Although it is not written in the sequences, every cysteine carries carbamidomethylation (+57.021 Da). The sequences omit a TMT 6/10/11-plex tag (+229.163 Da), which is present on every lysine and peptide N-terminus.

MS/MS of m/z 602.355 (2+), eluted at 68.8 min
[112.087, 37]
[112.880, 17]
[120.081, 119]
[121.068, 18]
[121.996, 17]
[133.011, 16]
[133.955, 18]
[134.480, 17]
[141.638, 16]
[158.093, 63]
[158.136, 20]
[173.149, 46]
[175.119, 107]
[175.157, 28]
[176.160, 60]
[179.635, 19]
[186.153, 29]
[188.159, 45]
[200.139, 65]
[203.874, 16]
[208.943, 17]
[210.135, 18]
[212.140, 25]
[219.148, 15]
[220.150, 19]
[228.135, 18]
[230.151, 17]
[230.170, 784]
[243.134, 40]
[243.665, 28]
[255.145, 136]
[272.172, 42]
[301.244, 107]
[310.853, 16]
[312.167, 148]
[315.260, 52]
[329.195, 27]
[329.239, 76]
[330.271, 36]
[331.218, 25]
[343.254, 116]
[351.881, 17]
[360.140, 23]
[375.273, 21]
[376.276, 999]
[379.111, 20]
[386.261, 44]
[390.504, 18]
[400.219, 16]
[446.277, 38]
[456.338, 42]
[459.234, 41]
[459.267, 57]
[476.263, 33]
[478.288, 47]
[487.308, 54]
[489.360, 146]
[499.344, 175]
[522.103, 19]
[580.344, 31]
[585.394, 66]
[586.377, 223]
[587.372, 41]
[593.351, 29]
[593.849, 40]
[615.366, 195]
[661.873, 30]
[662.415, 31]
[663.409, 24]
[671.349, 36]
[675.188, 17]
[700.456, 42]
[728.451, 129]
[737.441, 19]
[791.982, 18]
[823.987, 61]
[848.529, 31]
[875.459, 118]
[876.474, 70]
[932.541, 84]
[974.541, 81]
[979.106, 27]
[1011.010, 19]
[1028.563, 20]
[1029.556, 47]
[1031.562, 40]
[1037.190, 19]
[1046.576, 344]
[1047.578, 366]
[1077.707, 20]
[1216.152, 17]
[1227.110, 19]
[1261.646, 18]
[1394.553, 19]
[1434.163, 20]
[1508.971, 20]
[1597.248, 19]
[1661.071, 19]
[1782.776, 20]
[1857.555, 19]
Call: VGTQLFGPR
Confidence: confident, 99%
Other candidates: nothing close
Mods: only the fixed ones | Calculated mass: 1202.6974 Da | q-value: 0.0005 | Protein match: Pyridoxal phosphate homeostasis protein (Synpcc7942_2060, Q31LH9) | Protein's organism: Synechococcus elongatus
Ion assignments: 112.087 = immonium R-NH3, 120.081 = immonium F, 158.093 = y1-NH3, 175.119 = y1, 230.170 = tag ion, 255.145 = y2-NH3, 272.172 = y2, 301.244 = a1, 312.167 = y3-NH3, 329.195 = y3, 329.239 = b1, 386.261 = b2, 400.219 = internal GTQL, 459.234 = y4-NH3, 476.263 = y4, 487.308 = b3, 587.372 = a4, 593.351 = precursor-H2O^2+, 593.849 = precursor-NH3^2+, 615.366 = b4, 700.456 = a5, 728.451 = b5, 932.541 = b7

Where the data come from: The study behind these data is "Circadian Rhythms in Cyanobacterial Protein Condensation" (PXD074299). Taxon: Synechococcus elongatus PCC 7942 = FACHB-805. Sample conditions: strain: PCC 7942; time: dusk; extract: insoluble pellet fraction. Digest: trypsin. The instrument in this experiment was Orbitrap Fusion Lumos; ions were fragmented by HCD.